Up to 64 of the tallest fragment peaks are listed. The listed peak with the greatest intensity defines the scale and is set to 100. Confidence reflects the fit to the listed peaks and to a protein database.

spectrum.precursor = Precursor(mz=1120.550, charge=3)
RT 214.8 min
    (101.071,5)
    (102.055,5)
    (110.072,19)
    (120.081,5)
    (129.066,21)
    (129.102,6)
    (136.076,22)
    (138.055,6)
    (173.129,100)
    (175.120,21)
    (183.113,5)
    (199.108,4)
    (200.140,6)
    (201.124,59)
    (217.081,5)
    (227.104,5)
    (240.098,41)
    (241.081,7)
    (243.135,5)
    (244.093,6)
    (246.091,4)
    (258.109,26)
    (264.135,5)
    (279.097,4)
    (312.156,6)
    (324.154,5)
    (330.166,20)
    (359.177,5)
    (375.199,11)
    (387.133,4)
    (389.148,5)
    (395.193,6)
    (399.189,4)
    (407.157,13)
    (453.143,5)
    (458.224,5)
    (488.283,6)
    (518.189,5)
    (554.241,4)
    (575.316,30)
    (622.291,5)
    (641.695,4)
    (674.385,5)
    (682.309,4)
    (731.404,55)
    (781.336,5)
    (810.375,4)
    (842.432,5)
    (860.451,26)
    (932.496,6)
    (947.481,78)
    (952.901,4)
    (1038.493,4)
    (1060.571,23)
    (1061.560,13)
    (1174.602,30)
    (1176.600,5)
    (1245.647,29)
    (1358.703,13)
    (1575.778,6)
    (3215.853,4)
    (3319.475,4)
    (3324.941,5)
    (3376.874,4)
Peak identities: 173.129 = a2, 947.481 = y9, 201.124 = b2, 731.404 = y7, 240.098 = internal-EQ-H2O, 1174.602 = y11, 575.316 = y5, 1245.647 = y12, 258.109 = internal-EQ, 860.451 = y8, 1060.571 = y10, 136.076 = Y immonium, 175.120 = y1, 129.066 = internal-GA, 330.166 = b3, 110.072 = H immonium, 407.157 = internal-QYD, 375.199 = y3, 244.093 = internal-DQ, 488.283 = y4, 312.156 = b3-H2O, 243.135 = internal-LE, 102.055 = E immonium, 217.081 = internal-TD, 101.071 = Q immonium, 674.385 = y6, 842.432 = y8-H2O, 183.113 = b2-H2O, 458.224 = b4, 279.097 = internal-YD
Likeliest peptide: SLEQYDQVLDGAHGASLTDLANLSEGVSLAER selected as M+1 0.80; else SLEQYDQ[Deamidated]VLDGAHGASLTDLANLSEGVSLAER 0.10
Protein: Epidermal growth factor receptor substrate 15-like 1 (EPS15L1, Q9UBC2); Measured neutral mass: 3358.628 Da (M+1 peak)

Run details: Sample species: Homo sapiens. Sample conditions: strain: primary human umbilical vein endothelial cells (HUVEC); material: cells; extract: nuclear protein fraction; treatment: untreated control; method: Q Exactive, data-dependent label-free. Cleavage enzyme: trypsin. Fragmented using HCD.